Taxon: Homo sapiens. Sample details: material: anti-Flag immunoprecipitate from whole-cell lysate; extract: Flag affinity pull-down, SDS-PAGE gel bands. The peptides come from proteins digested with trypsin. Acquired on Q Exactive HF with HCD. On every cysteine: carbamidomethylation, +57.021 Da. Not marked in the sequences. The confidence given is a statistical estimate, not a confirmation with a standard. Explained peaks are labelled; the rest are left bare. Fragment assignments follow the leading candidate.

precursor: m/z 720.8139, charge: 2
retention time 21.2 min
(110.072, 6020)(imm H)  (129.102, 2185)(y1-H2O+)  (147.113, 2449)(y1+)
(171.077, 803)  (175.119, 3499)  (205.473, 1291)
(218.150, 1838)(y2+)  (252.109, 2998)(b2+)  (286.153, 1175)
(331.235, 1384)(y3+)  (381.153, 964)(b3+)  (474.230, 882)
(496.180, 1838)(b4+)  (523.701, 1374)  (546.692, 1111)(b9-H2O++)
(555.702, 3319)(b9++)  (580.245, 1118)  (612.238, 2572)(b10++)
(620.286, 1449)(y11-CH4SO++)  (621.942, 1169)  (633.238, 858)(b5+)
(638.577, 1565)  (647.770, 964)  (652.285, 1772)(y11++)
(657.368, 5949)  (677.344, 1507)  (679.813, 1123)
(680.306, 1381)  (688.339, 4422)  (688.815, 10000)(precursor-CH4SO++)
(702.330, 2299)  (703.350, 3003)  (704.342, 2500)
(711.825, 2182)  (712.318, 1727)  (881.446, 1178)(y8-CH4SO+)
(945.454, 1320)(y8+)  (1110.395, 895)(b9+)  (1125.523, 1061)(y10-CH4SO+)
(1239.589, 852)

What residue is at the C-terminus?
It is lysine (K).

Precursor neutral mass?
Multiplying (m/z − 1.00728) by 2 gives a neutral mass of 1439.613 Da.

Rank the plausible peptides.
{"HNEDHM[+15.9949]NSELAK": "99%"}

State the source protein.
Activating signal cointegrator 1 complex subunit 3 (ASCC3, Q8N3C0), residues 1862 to 1873.

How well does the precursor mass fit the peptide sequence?
The calculated value is m/z 720.8122, and the resulting error is +2.3 ppm.

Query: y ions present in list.
y1, y2, y3, y8 and y11.

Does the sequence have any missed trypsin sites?
None present.